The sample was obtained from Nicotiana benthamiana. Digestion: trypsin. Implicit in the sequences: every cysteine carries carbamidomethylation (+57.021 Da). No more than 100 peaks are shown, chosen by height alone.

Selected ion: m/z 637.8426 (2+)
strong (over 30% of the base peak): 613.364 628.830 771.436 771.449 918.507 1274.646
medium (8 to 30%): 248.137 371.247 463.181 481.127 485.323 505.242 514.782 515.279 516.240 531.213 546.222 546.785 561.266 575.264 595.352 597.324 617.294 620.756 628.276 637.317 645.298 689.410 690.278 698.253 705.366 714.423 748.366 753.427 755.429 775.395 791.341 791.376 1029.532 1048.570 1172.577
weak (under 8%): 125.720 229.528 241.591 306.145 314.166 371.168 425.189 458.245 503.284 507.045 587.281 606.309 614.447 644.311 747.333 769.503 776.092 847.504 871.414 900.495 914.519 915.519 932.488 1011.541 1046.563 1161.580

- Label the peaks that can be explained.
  [(306.145, "int(FGT)"), (371.247, "y3"), (514.782, "y9-18^2+"), (515.279, "y9-17^2+"), (561.266, "b5"), (595.352, "y5-18"), (613.364, "y5"), (628.830, "precursor-18^2+"), (644.311, "b6-18"), (645.298, "b6-17"), (714.423, "y6"), (753.427, "y7-18"), (771.436, "y7"), (900.495, "y8-18"), (918.507, "y8"), (1029.532, "y9-17"), (1046.563, "y9"), (1161.580, "y10")]

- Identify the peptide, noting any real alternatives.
  LDQFGTELPVR
Match confidence: 99%

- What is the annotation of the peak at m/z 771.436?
  Assignment for m/z 771.436: y7, i.e. the last 7 residues (GTELPVR), charge 1+.

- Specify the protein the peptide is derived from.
  Uncharacterized protein LOC104234041 isoform X1 (LOC104234041, A0A1U7XH83, Nicotiana sylvestris), residues 246 to 256; it is shared, with other genes numbering 2.

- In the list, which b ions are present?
  b5.

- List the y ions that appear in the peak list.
  y3, y5, y6, y7, y8, y9 and y10.